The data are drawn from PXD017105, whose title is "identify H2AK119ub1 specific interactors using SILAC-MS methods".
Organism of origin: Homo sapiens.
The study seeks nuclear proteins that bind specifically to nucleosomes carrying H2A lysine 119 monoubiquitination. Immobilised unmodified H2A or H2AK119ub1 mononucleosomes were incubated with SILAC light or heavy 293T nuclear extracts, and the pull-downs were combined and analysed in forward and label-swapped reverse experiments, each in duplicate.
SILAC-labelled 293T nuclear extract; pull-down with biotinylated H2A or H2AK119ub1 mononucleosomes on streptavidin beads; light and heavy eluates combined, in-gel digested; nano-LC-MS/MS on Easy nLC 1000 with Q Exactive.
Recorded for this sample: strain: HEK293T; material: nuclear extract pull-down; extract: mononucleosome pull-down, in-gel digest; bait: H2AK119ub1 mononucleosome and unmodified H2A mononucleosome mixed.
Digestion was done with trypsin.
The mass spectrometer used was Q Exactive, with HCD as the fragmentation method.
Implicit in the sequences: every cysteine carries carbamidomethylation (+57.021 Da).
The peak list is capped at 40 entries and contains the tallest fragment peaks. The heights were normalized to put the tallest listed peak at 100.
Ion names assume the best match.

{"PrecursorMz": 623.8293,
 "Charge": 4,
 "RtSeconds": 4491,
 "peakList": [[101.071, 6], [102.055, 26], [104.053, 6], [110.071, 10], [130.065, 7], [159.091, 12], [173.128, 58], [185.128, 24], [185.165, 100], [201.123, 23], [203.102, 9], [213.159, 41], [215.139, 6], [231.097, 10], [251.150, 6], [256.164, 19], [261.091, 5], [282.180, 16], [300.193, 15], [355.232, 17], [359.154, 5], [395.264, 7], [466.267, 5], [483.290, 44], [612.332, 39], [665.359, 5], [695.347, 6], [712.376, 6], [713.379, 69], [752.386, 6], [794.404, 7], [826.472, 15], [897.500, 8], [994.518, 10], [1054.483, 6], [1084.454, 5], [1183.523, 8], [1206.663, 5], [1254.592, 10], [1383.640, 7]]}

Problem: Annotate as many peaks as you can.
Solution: y1 +R(+10.01) at 185.13, y2 +A at 256.16, y3 +V at 355.23, y4 +Q at 483.29, y5 +E at 612.33, y6 +T at 713.38, y7 +L at 826.47, y8 +A at 897.50, b2 +LV at 213.16, b3 +S at 300.19, b11 at 1206.66, y4-NH3 at 466.27, b3-H2O at 282.18, b4-H2O at 395.26, a2 at 185.17, int(SI-CO) at 173.13, int(SI) at 201.12, int(TE-CO) at 203.10, int(LT) at 215.14, int(TE) at 231.10, int(LH) at 251.15, int(EM) at 261.09, int(TEQ) at 359.15, immonium Q at 101.07, immonium E at 102.06, immonium M at 104.05, immonium H at 110.07

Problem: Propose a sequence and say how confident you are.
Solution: LVSIVDSLHLEMEEALTEQVAR(+10.01) (prob. 99%)

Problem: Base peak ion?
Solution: The peak at m/z 185.165 is assigned to a2, which represents the first 2 residues (LV), charge 1+, minus CO.

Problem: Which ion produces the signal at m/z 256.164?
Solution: That peak, m/z 256.164, is y2: the last 2 residues (AR), charge 1+.

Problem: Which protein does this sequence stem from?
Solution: Myb-binding protein 1A (MYBBP1A, Q9BQG0), residues 456 to 477.